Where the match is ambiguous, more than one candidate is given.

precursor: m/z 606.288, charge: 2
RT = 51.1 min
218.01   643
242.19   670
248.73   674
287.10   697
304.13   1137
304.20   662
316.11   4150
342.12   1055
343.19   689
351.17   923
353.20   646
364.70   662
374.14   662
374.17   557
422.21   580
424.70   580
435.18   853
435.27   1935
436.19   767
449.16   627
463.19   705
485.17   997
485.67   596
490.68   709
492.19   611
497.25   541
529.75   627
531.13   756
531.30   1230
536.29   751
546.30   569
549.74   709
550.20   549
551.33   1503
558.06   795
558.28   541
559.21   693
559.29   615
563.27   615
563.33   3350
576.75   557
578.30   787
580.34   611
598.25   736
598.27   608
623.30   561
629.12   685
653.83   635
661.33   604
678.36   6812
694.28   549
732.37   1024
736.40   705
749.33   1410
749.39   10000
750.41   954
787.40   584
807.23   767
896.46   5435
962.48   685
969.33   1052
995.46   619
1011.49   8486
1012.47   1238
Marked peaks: 435.27 y3+ +FLR; 563.33 y4+ +Q; 678.36 y5+ +D; 749.39 y6+ +A; 896.46 y7+ +F; 1011.49 y8+ +D; 316.11 b3+ +AED; 463.19 b4+ +F; 546.30 y4-NH3+; 661.33 y5-NH3+; 732.37 y6-NH3+; 449.16 internal-DFAD
Interpretation: AEDFADQFLR - confident, 99%
Modified residues: none | Calculated monoisotopic mass: 1210.5619 Da | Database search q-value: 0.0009 | Source protein: Surfeit locus protein 4 (SURF4, O15260) | Protein's organism: Homo sapiens | Order not shown by the fragments: A1-E2, F8-R10

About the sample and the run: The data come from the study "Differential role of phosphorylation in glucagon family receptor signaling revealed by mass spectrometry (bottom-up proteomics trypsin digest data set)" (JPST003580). The sample originates from Homo sapiens. Conditions of this sample: strain: FreeStyle 293-F; material: cells; treatment: glucagon (1-29); dose: 1 µM; time: 10 min. The peptides result from digestion with trypsin.